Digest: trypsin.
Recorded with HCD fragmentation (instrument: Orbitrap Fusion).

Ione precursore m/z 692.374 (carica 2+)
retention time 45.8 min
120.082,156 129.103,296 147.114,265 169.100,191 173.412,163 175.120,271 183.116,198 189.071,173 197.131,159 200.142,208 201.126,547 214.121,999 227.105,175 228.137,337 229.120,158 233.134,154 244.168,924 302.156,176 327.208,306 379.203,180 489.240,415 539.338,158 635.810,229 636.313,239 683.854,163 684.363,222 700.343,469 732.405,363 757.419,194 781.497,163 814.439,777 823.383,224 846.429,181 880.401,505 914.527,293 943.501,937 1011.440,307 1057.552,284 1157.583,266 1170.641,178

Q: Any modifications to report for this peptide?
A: Modifications to report: none.

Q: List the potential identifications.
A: VNLNPNPYLDPK
Assignment confidence: 0.99

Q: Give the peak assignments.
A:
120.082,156 [?] 129.103,296 [y(1)-H2O] 147.114,265 [y(1)] 169.100,191 [?] 173.412,163 [?] 175.120,271 [?] 183.116,198 [?] 189.071,173 [?] 197.131,159 [?] 200.142,208 [?] 201.126,547 [?] 214.121,999 [b(2)] 227.105,175 [?] 228.137,337 [?] 229.120,158 [?] 233.134,154 [?] 244.168,924 [y(2)] 302.156,176 [?] 327.208,306 [b(3)] 379.203,180 [?] 489.240,415 [internal-PYLD] 539.338,158 [?] 635.810,229 [?] 636.313,239 [?] 683.854,163 [parent-NH3++] 684.363,222 [?] 700.343,469 [internal-PNPYLD] 732.405,363 [y(6)] 757.419,194 [?] 781.497,163 [?] 814.439,777 [?] 823.383,224 [?] 846.429,181 [?] 880.401,505 [?] 914.527,293 [?] 943.501,937 [y(8)] 1011.440,307 [?] 1057.552,284 [y(9)] 1157.583,266 [?] 1170.641,178 [y(10)]

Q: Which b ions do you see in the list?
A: b2 and b3.